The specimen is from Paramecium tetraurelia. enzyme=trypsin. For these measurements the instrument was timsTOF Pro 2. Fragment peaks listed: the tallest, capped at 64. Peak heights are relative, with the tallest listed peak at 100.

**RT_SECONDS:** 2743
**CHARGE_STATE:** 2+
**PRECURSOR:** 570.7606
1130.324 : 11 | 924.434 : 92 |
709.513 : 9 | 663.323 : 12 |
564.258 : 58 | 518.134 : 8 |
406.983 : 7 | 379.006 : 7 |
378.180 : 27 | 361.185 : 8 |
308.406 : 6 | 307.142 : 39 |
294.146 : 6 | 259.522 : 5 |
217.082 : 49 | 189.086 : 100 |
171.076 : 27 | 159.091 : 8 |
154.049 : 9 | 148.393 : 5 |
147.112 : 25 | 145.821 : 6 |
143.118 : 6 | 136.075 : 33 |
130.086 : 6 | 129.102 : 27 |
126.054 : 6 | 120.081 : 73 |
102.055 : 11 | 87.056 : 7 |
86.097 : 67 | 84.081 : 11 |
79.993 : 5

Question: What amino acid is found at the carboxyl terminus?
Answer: Lysine (K).

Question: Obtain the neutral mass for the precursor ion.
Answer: It is 1139.507 Da, since (m/z − 1.00728) × 2 gives that value.

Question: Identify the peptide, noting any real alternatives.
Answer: SEGGFVWAC(+57.02)K
Confidence in the match: 99%

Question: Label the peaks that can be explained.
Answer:
* 147.112 = y1
* 307.142 = y2
* 378.180 = y3
* 564.258 = y4
* 663.323 = y5
* 924.434 = y8
* 217.082 = b2
* 129.102 = y1-18
* 130.086 = y1-17
* 189.086 = a2
* 361.185 = int GGFV
* 84.081 = imm(K-17)
* 102.055 = imm(E)
* 120.081 = imm(F)
* 159.091 = imm(W)

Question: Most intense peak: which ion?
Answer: The peak at m/z 189.086 is the ion a2, which here means the first 2 residues (SE), charge 1+, minus CO.